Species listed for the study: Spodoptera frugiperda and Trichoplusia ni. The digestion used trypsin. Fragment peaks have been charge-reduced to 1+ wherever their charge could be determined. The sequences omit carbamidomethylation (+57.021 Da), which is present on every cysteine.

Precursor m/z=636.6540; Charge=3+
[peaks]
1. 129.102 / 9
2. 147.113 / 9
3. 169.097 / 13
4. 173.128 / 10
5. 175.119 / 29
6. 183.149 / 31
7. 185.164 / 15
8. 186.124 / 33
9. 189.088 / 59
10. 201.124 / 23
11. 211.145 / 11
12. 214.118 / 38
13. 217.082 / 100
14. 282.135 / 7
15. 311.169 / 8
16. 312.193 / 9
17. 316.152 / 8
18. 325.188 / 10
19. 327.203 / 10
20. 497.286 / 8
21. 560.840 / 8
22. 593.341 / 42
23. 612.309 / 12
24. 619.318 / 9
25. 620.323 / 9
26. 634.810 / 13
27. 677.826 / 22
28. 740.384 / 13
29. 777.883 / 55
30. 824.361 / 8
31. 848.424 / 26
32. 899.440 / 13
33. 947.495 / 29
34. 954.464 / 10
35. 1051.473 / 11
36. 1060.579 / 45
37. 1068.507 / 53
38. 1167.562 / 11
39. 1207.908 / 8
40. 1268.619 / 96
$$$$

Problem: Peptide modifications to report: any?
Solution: No, none to report.

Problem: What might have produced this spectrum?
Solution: SEVNPITVNDNIDNHVK, probability 99%

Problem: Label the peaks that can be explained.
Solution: 129.10 (y1-18), 147.11 (y1), 173.13 (int. TV-28), 183.15 (int. PI-28), 186.12 (int. VN-28), 189.09 (a2), 201.12 (int. TV), 211.15 (int. PI), 214.12 (int. VN), 217.08 (b2), 311.17 (int. VNP), 312.19 (int. PIT), 316.15 (b3), 325.19 (int. NPI), 497.29 (y4), 612.31 (y5), 634.81 (y11^2), 954.46 (y8), 1051.47 (y9-17), 1068.51 (y9), 1167.56 (y10), 1268.62 (y11)

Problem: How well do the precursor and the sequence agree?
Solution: The m/z calculates to 636.6534, so the error is +0.9 ppm.

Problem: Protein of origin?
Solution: DNA helicase (LOC113502952, A0A7E5WJM5, Trichoplusia ni), residues 134 to 150.